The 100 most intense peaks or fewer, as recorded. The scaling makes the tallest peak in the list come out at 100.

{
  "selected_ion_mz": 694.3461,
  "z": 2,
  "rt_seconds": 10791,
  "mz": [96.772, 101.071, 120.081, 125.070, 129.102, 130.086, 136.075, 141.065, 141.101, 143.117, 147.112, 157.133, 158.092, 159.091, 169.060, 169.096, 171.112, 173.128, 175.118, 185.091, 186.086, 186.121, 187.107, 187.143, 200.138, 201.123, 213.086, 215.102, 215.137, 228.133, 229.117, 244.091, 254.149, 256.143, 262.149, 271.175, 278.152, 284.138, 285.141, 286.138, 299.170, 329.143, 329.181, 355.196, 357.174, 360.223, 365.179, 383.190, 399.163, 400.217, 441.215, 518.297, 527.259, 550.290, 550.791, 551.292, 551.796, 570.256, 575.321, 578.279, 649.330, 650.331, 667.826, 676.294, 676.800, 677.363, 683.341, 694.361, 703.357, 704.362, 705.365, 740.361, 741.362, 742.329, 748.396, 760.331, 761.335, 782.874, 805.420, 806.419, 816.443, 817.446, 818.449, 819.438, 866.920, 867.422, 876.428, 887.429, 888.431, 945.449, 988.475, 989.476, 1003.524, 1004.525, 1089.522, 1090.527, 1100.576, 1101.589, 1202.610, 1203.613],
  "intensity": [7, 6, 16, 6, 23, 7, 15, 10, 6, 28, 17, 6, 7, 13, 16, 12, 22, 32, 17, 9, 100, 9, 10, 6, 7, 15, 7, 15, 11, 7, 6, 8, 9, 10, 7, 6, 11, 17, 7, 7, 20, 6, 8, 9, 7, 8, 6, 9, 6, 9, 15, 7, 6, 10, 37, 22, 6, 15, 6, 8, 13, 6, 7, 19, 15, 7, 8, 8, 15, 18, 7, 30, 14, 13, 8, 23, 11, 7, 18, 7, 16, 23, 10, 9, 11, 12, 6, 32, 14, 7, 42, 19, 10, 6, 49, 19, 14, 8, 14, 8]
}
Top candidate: ANLTTFGIEYMK
Posterior probability: 99%
Precursor neutral mass: 1386.678 Da
Residues the ladder does not order: A1-N2
Peak identities: 120.081 = imm(F) | 129.102 = y1-H2O | 130.086 = y1-NH3 | 136.075 = imm(Y) | 147.112 = y1 | 158.092 = a2 | 169.060 = b2-NH3 | 186.086 = b2 | 271.175 = a3 | 278.152 = y2 | 299.170 = b3 | 329.181 = NLT internal | 383.190 = b4-NH3 | 400.217 = b4 | 441.215 = y3 | 570.256 = y4 | 683.341 = y5 | 740.361 = y6 | 741.362 = y6 13C | 887.429 = y7 | 888.431 = y7 13C | 988.475 = y8 | 989.476 = y8 13C | 1089.522 = y9 | 1090.527 = y9 13C | 1202.610 = y10 | 1203.613 = y10 13C
Likely also present: GLDPWIEVDGGVK/2 at m/z 692.86, with 171.112 = b2 | 286.138 = b3 | 360.223 = y4 | 703.357 = y7 | 816.443 = y8

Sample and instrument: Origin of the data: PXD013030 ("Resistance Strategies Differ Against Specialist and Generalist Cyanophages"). Sample details: organism: Synechococcus; treatment: cyanophage infection. Proteolysis was carried out with trypsin. Acquisition details: instrument Q Exactive, fragmentation HCD.